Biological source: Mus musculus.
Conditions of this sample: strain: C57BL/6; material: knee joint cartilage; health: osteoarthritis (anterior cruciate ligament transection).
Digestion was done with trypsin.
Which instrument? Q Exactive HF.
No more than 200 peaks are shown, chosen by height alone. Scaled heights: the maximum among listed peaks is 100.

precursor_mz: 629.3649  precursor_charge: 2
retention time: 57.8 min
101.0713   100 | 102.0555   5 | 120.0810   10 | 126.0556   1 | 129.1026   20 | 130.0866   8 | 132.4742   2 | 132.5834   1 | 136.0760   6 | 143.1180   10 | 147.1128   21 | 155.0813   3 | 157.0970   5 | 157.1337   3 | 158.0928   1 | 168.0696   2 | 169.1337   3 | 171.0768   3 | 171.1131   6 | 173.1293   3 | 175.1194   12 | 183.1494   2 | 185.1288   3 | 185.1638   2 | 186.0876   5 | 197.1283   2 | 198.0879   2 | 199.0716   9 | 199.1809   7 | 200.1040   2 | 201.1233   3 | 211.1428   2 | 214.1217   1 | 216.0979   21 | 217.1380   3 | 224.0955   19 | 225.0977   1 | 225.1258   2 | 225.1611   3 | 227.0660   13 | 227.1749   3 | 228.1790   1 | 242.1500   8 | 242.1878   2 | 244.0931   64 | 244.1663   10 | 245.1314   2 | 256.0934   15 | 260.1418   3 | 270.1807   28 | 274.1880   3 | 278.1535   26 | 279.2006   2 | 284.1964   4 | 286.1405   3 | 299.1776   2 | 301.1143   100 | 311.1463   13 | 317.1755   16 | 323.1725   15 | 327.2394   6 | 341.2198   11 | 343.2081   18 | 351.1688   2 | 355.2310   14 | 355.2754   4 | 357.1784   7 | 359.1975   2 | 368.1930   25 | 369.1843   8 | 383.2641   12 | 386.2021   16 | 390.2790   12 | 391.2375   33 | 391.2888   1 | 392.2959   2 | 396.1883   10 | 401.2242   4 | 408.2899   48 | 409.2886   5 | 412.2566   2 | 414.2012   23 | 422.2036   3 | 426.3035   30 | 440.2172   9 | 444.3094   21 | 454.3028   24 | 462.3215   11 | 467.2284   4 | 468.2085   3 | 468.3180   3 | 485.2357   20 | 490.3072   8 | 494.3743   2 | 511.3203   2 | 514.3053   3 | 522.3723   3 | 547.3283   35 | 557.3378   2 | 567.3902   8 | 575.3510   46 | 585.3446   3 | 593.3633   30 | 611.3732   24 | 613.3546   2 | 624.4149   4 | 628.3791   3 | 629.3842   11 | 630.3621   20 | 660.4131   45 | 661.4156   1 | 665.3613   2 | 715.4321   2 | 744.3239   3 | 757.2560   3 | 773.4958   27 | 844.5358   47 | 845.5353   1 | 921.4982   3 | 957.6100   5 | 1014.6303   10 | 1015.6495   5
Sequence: [Carbamidomethyl]-ADGLAILGVLMK (prob. 0.60); AD[Carbamidomethyl]GLAILGVLMK (prob. 0.10)
Precursor neutral mass: 1256.715 Da
Labelled peaks for the first candidate: 147.1128 is y1; 278.1535 is y2; 391.2375 is y3; 490.3072 is y4; 547.3283 is y5; 660.4131 is y6; 773.4958 is y7; 844.5358 is y8; 957.6100 is y9; 1014.6303 is y10; 244.0931 is b2; 301.1143 is b3; 414.2012 is b4; 485.2357 is b5; 129.1026 is y1-H2O; 130.0866 is y1-NH3; 260.1418 is y2-H2O; 396.1883 is b4-H2O; 467.2284 is b5-H2O; 101.0713 is a1; 216.0979 is a2; 386.2021 is a4; 143.1180 is int. GL-CO; 157.0970 is int. GV; 157.1337 is int. LA-CO; 171.1131 is int. GL; 185.1288 is int. LA; 199.1809 is int. IL-CO; 217.1380 is int. LM-CO; 227.1749 is int. IL; 242.1500 is int. GLA; 245.1314 is int. LM; 270.1807 is int. LGV; 284.1964 is int. ILG; 286.1405 is int. DGL; 357.1784 is int. DGLA; 383.2641 is int. ILGV; 401.2242 is int. GVLM; 661.4156 is y6 iso1; 845.5353 is y8 iso1